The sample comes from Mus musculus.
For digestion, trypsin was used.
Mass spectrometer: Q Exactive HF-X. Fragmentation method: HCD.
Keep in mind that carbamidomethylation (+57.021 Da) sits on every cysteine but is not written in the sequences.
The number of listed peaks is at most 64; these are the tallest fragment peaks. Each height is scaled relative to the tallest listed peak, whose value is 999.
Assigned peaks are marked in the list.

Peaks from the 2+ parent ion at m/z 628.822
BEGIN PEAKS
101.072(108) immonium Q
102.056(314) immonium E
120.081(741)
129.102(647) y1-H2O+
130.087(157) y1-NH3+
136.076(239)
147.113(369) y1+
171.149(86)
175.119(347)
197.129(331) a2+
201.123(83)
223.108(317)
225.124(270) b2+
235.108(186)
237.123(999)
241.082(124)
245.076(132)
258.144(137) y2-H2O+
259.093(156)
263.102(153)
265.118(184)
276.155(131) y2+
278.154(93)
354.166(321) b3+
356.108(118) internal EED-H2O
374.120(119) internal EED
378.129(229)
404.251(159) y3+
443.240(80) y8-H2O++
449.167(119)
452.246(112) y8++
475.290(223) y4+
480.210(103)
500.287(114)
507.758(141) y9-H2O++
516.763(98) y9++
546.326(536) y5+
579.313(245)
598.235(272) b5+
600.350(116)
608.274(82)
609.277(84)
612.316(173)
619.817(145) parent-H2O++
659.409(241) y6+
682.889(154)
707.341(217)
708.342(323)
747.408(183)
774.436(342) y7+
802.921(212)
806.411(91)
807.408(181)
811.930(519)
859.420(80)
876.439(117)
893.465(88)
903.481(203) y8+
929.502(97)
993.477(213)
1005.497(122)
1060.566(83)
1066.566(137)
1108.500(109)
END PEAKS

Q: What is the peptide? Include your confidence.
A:
- [-17.0265]-QLEEDIAAKEK, high, 99%

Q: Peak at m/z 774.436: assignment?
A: That peak, m/z 774.436, is y7+: the last 7 residues (DIAAKEK), charge 1+.

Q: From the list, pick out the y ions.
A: y1, y2, y3, y4, y5, y6, y7, y8 and y9.

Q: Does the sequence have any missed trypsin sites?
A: 1: after K9.